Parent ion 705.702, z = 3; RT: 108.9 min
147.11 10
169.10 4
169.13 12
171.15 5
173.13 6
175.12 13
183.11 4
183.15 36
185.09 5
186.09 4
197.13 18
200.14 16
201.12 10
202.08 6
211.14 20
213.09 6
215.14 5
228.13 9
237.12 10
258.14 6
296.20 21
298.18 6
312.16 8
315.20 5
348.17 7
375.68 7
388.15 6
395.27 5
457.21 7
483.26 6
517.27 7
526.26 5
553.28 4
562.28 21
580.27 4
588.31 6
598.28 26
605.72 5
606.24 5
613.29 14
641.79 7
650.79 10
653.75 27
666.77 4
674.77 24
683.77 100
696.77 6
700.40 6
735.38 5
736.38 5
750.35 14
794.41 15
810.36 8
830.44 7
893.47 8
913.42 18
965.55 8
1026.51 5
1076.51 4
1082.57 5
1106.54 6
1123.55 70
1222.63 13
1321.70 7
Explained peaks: 1123.55 = y9, 183.15 = a2, 598.28 = b6, 296.20 = PVV internal, 562.28 = y9^2, 211.14 = b2, 197.13 = PV internal, 913.42 = y7, 794.41 = b8, 613.29 = y5, 750.35 = y6, 1222.63 = y10, 175.12 = y1, 169.13 = PV-28 internal, 201.12 = LS internal, 893.47 = b9, 312.16 = DPV internal, 457.21 = y7^2, 1321.70 = y11, 375.68 = y6^2, 388.15 = SNAD internal, 298.18 = b3, 483.26 = b5, 202.08 = SN internal, 213.09 = DP internal, 1106.54 = y9-17, 173.13 = LS-28 internal, 1026.51 = y8, 185.09 = DP-28 internal, 395.27 = PVVV internal, 526.26 = y4, 183.11 = LS-18 internal, 553.28 = y9-18^2, 580.27 = b6-18, 186.09 = NA internal
Peptide call: PLSNADPVVVPIYHSSTYR
Estimated confidence: 99%
Elemental formula: C96H147N25O29; Calculated mass: 2114.0797 Da; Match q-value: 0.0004; Organism: Caenorhabditis elegans; Observed mass: 2114.084 Da; Stretches of unproven order: P1-L2, N4-A5, P7-V8, S16-Y18

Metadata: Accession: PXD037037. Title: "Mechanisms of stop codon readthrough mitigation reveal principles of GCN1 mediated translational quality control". Species listed for the study: Caenorhabditis elegans and Homo sapiens. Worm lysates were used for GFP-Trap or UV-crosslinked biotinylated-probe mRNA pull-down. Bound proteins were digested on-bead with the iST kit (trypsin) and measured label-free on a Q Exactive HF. Digestion: trypsin. Instrument used: Q Exactive HF. Fragmentation used: HCD.